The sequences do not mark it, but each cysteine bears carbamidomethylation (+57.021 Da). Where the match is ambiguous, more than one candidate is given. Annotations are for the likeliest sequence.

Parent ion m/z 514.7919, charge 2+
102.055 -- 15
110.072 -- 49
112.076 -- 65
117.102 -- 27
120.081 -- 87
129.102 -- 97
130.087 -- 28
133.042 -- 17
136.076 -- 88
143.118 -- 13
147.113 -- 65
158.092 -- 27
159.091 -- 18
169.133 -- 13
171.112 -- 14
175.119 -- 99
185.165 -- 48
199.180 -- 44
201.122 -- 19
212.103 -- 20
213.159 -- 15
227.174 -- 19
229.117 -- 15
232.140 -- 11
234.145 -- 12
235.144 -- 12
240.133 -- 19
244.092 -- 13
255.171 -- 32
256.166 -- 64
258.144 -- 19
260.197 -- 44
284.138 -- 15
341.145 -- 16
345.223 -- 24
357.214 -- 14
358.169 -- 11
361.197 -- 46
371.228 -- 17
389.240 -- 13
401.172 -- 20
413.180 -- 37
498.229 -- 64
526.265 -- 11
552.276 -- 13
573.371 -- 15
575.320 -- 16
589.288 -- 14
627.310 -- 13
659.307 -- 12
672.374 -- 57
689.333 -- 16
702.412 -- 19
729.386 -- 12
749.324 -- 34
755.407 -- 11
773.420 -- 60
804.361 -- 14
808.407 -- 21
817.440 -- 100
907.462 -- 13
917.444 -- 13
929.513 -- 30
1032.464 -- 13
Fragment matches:
147.113	y1 +K
260.197	y2 +L
389.240	y3 +E
575.320	y4 +W
672.374	y5 +P
773.420	y6 +T
929.513	y7 +K(+27.99)
256.166	b2 +VK(+27.99)
357.214	b3 +T
129.102	y1-H2O
130.087	y1-NH3
371.228	y3-H2O
755.407	y6-H2O
413.180	internal-PWE
526.265	internal-PWEL
102.055	imm(E)
159.091	imm(W)
Match: VK(+27.99)TPWELK
P(correct): 85%
Molecular formula: C49H77N11O13
Monoisotopic mass: 1027.5702 Da
Precursor error: -1.0 ppm
Matched intensity: 31%

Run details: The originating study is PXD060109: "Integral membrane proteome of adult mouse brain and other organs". The sample comes from Mus musculus. The sample: genotype: wild type; material: heart; extract: integral membrane fraction (carbonate-extracted); time: adult. The protein sample was treated with trypsin for digestion.